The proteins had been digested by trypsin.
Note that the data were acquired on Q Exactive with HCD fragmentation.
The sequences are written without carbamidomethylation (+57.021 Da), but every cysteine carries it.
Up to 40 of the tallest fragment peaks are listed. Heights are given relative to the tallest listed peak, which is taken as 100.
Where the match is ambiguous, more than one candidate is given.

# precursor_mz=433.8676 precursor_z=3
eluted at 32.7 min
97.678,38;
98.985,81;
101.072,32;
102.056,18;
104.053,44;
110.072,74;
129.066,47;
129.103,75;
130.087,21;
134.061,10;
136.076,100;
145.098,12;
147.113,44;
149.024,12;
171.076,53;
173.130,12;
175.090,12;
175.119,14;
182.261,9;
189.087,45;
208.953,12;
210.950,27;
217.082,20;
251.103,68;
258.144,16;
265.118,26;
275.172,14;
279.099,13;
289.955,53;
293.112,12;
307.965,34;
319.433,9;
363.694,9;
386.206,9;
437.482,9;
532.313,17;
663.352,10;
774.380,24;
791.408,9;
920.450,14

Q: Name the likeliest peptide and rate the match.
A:
- TDYEQMKEQK | high

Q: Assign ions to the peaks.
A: 147.113 (y1) | 275.172 (y2) | 532.313 (y4) | 663.352 (y5) | 791.408 (y6) | 920.450 (y7) | 217.082 (b2) | 129.103 (y1-H2O) | 130.087 (y1-NH3) | 258.144 (y2-NH3) | 386.206 (y3-H2O) | 774.380 (y6-NH3) | 189.087 (a2) | 101.072 (immonium Q) | 102.056 (immonium E) | 104.053 (immonium M) | 136.076 (immonium Y)

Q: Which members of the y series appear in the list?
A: y1, y2, y4, y5, y6 and y7.

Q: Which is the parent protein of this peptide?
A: Pentacotripeptide-repeat region of PRORP domain-containing protein (LtaPh_2017200, A0A640KET7, Leishmania tarentolae), residues 440 to 449.

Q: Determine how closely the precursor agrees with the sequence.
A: Referenced to the computed m/z of 433.8677, the error is -0.2 ppm.